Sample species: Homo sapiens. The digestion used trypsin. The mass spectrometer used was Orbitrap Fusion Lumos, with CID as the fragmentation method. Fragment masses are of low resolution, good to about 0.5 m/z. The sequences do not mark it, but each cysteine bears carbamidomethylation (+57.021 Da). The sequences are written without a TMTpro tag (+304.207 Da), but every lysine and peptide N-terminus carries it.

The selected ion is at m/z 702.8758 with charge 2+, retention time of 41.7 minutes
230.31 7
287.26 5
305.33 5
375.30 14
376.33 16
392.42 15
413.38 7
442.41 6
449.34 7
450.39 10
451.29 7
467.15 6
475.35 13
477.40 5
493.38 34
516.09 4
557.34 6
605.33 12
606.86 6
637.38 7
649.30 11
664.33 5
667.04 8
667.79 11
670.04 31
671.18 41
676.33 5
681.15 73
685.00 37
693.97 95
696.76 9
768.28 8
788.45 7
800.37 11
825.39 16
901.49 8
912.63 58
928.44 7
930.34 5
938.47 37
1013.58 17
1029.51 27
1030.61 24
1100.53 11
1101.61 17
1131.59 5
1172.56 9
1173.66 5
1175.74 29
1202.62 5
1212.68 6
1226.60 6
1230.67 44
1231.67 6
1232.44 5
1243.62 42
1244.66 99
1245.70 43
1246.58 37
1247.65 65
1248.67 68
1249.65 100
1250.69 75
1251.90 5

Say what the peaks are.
[(467.15, "y3 +YER"), (637.38, "y5 +GI"), (800.37, "y6 +Y"), (928.44, "y7 +Q"), (1029.51, "y8 +T"), (376.33, "b1 +A"), (477.40, "b2 +T"), (605.33, "b3 +Q"), (825.39, "b5 +YG"), (938.47, "b6 +I"), (1101.61, "b7 +Y"), (1230.67, "b8 +E"), (287.26, "y2-NH3"), (1212.68, "b8-H2O"), (449.34, "a2"), (1202.62, "a8"), (693.97, "prec-H2O++"), (1231.67, "b8 iso1")]

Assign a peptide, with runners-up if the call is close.
ATQYGIYER, very high, 99%

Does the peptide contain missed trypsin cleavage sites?
Zero.